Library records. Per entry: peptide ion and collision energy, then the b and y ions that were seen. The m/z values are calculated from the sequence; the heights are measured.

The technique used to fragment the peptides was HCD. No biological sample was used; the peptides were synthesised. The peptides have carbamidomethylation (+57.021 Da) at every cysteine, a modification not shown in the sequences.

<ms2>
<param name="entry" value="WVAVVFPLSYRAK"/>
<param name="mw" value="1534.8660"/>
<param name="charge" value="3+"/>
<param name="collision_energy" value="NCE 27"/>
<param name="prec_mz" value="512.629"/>
<Mz>147.1128 218.1499 286.1550 312.6768 357.1921 374.2510 417.7452 456.2605 491.2794 537.3143 540.8137 555.3289 590.3478 624.3464 625.8664 675.4006 702.3973 737.4304 834.4832 981.5516 1080.6200</Mz>
<y>1.2 0.8 25.1 1.5 7.3 1.4 57.5 5.6 41.2 7.2 22.9 5.0 16.6 34.1 100.0 25.6 7.6 16.6 93.1 24.0 9.8</y>
<label>"y1" "y2" "b2" "y5^2+" "b3" "y3" "y7^2+" "b4" "y8^2+" "y4" "y9^2+" "b5" "y10^2+" "y5" "y11^2+" "y12^2+" "b6" "y6" "y7" "y8" "y9"</label>
</ms2>

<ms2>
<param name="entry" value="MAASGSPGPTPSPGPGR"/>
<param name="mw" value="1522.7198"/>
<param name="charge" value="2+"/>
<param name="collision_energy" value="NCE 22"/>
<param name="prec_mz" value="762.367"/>
<Mz>175.1190 203.0849 274.1220 329.1932 361.1540 386.2146 418.1755 433.2299 483.2674 505.2075 510.2671 553.7831 570.2994 582.2938 602.2603 625.8098 659.2817 661.3284 667.3522 696.8469 768.3999 857.3822 865.4526 922.4741 1019.5269 1041.4669 1106.5588 1163.5803 1195.5413 1250.6124 1321.6495 1349.6155</Mz>
<y>1.3 3.5 4.6 2.3 5.5 0.7 3.5 0.8 21.6 28.5 35.6 8.1 1.1 2.8 1.6 11.1 4.5 21.6 23.5 5.6 0.6 13.5 9.3 7.3 100.0 12.2 6.5 10.0 1.5 5.6 2.4 0.8</y>
<label>"y1" "b2" "b3" "y3" "b4" "y4" "b5" "y9^2+" "y5" "b6" "y11^2+" "y12^2+" "y6" "y13^2+" "b7" "y14^2+" "b8" "y15^2+" "y7" "y16^2+" "y8" "b10" "y9" "y10" "y11" "b12" "y12" "y13" "b14" "y14" "y15" "b16"</label>
</ms2>

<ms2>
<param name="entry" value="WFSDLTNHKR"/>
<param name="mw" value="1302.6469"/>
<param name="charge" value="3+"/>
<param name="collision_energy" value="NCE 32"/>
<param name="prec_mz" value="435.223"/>
<Mz>175.1190 220.6400 277.6615 303.2139 328.1854 334.1550 384.7274 421.1870 440.2728 442.2408 485.7569 554.3157 559.2911 565.2749 649.2980 655.3634 768.4475 883.4744 970.5065</Mz>
<y>70.9 15.1 12.3 41.2 38.7 4.4 65.8 1.4 43.6 44.2 100.0 66.2 57.5 2.7 0.6 92.8 28.5 28.4 17.8</y>
<label>"y1" "y3^2+" "y4^2+" "y2" "y5^2+" "b2" "y6^2+" "b3" "y3" "y7^2+" "y8^2+" "y4" "y9^2+" "b9^2+" "b5" "y5" "y6" "y7" "y8"</label>
</ms2>

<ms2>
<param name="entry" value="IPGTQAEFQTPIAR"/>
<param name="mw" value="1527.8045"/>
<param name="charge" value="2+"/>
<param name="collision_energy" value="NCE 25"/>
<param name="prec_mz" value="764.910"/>
<Mz>175.1190 211.1441 246.1561 268.1656 369.2133 456.2929 497.2718 557.3406 568.3090 580.8066 631.3304 659.8411 685.3992 697.3515 708.3675 832.4676 844.4199 961.5101 972.4785 1032.5472 1073.5262 1160.6058 1261.6536 1283.6631 1318.6750 1354.7002 1415.7278</Mz>
<y>2.9 3.7 2.0 0.7 2.8 10.7 4.8 6.4 3.1 0.7 0.5 1.7 5.2 3.8 100.0 12.3 0.8 12.0 2.2 15.2 3.0 6.9 2.5 1.4 10.4 0.6 2.1</y>
<label>"y1" "b2" "y2" "b3" "b4" "y4" "b5" "y5" "b6" "y10^2+" "y11^2+" "y12^2+" "y6" "b7" "y13^2+" "y7" "b8" "y8" "b9" "y9" "b10" "y10" "y11" "b12" "y12" "b13" "y13"</label>
</ms2>

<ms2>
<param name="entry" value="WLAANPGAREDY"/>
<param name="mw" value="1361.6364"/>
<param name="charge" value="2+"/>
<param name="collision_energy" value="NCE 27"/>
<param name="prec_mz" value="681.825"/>
<Mz>182.0812 297.1081 300.1707 371.2078 404.1852 442.2449 461.2067 469.2538 496.7253 532.2438 533.7751 556.2878 582.2518 591.2885 653.2889 710.3104 781.3992 807.3632 921.4061 937.5002 992.4432 1063.4803 1066.5428 1176.5643 1181.5698</Mz>
<y>3.2 2.0 72.9 45.9 10.1 11.4 3.9 1.1 0.3 2.0 0.5 9.5 4.3 3.0 2.8 7.8 0.4 100.0 36.1 0.9 34.2 90.7 0.5 11.8 0.5</y>
<label>"y1" "y2" "b2" "b3" "y7^2+" "b4" "y8^2+" "b9^2+" "y9^2+" "y10^2+" "b10^2+" "b5" "y4" "b11^2+" "y5" "y6" "b8" "y7" "y8" "b9" "y9" "y10" "b10" "y11" "b11"</label>
</ms2>

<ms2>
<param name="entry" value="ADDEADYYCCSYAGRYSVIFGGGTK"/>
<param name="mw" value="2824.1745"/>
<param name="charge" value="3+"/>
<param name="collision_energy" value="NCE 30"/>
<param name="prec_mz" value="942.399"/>
<Mz>147.1128 187.0713 248.1605 302.0983 305.1819 362.2034 419.2249 431.1409 502.1780 566.2933 592.8248 617.2050 621.3355 656.8541 679.3774 738.3857 778.4457 780.2682 781.9017 861.9171 865.4778 941.9324 1023.4641 1028.5411 1104.9957 1162.5092 1198.0277 1241.6637 1262.5491 1312.7008 1320.0625</Mz>
<y>6.7 30.4 7.7 49.5 7.5 11.8 32.5 39.4 8.6 39.1 3.5 11.4 14.5 12.4 19.8 7.9 5.1 8.4 16.1 31.9 5.7 77.8 100.0 5.2 51.4 62.6 44.1 5.9 7.1 6.2 7.2</y>
<label>"y1" "b2" "y2" "b3" "y3" "y4" "y5" "b4" "b5" "y6" "y11^2+" "b6" "y12^2+" "y13^2+" "y7" "y14^2+" "y8" "b7" "y15^2+" "y16^2+" "y9" "y17^2+" "y18^2+" "y10" "y19^2+" "y20^2+" "y21^2+" "y12" "y22^2+" "y13" "y23^2+"</label>
</ms2>

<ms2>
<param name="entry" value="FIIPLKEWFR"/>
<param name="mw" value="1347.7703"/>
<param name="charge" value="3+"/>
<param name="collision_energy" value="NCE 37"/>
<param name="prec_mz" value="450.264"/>
<Mz>175.1190 261.1598 322.1874 374.2438 383.2057 439.7478 488.2742 508.2667 544.8162 637.3093 765.4042 878.4883 975.5411</Mz>
<y>23.1 25.9 10.1 0.5 15.9 9.8 38.8 40.5 1.8 64.1 100.0 57.7 32.5</y>
<label>"y1" "b2" "y2" "b3" "y5^2+" "y6^2+" "y7^2+" "y3" "y8^2+" "y4" "y5" "y6" "y7"</label>
</ms2>

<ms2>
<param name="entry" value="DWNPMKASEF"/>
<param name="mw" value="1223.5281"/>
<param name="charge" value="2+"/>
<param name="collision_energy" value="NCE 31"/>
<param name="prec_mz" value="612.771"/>
<Mz>166.0863 302.1135 382.1609 405.1967 416.1565 462.2182 513.2092 581.2930 712.3334 809.3862 843.3818 923.4291 930.4138 1059.4564</Mz>
<y>39.3 75.7 1.0 15.3 15.4 1.1 3.3 23.5 8.9 100.0 3.8 26.0 6.9 6.2</y>
<label>"y1" "b2" "y3" "y7^2+" "b3" "y8^2+" "b4" "y5" "y6" "y7" "b7" "y8" "b8" "b9"</label>
</ms2>

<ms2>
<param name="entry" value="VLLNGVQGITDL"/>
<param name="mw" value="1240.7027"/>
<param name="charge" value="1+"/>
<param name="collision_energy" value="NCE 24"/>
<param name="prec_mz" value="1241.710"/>
<Mz>213.1598 326.2438 348.1765 440.2867 497.3082 518.2820 596.3766 646.3406 724.4352 745.4091 781.4567 802.4305 894.5407 916.4734 995.5884 1029.5575 1110.6154 1142.6416</Mz>
<y>1.0 1.0 1.6 2.7 10.5 1.7 21.9 71.4 45.4 5.3 38.8 17.9 100.0 20.1 25.9 23.3 40.5 1.6</y>
<label>"b2" "b3" "y3" "b4" "b5" "y5" "b6" "y6" "b7" "y7" "b8" "y8" "b9" "y9" "b10" "y10" "b11" "y11"</label>
</ms2>

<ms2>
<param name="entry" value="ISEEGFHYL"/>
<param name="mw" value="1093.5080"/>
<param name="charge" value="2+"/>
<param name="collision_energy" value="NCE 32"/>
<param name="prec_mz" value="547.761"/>
<Mz>132.1019 201.1234 295.1652 432.2242 579.2925 636.3140 765.3566 894.3992 963.4207 981.4312</Mz>
<y>8.3 25.6 8.9 52.3 8.1 24.8 22.3 31.7 12.6 100.0</y>
<label>"y1" "b2" "y2" "y3" "y4" "y5" "y6" "y7" "b8" "y8"</label>
</ms2>

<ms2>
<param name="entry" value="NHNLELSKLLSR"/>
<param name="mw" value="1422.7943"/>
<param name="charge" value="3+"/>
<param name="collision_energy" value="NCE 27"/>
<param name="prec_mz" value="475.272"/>
<Mz>175.1190 244.6632 252.1091 262.1510 304.6430 308.7107 352.2267 361.1850 366.1520 375.2350 404.7010 408.7687 468.7485 473.2900 479.2361 488.3191 525.2905 529.8320 581.8326 586.8535 608.2787 616.4141 655.3830 703.4461 721.3628 808.3948 816.5302 936.4897 945.5728</Mz>
<y>5.6 4.3 47.4 13.8 3.1 15.9 17.3 0.8 8.4 54.2 1.3 29.0 2.5 7.3 15.1 100.0 6.5 15.9 1.1 72.0 39.3 23.6 6.6 31.1 22.1 13.1 11.1 2.8 7.1</y>
<label>"y1" "y4^2+" "b2" "y2" "b5^2+" "y5^2+" "y6^2+" "b6^2+" "b3" "y3" "b7^2+" "y7^2+" "b8^2+" "y8^2+" "b4" "y4" "b9^2+" "y9^2+" "b10^2+" "y10^2+" "b5" "y5" "y11^2+" "y6" "b6" "b7" "y7" "b8" "y8"</label>
</ms2>

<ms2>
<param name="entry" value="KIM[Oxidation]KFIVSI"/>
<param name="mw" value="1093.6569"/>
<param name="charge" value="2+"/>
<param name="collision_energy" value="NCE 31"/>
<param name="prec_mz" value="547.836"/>
<Mz>132.1019 219.1339 242.1863 318.2024 332.6962 389.2217 438.7724 482.2884 517.3167 664.3851 706.4498 777.4691 853.4852 876.5375 963.5696 966.5693</Mz>
<y>24.4 100.0 4.1 9.0 1.8 17.8 13.4 12.9 12.1 13.0 4.6 33.0 7.0 39.7 7.9 5.0</y>
<label>"y1" "y2" "b2" "y3" "b5^2+" "b3" "b7^2+" "b8^2+" "b4" "b5" "y6" "b6" "y7" "b7" "b8" "y8"</label>
</ms2>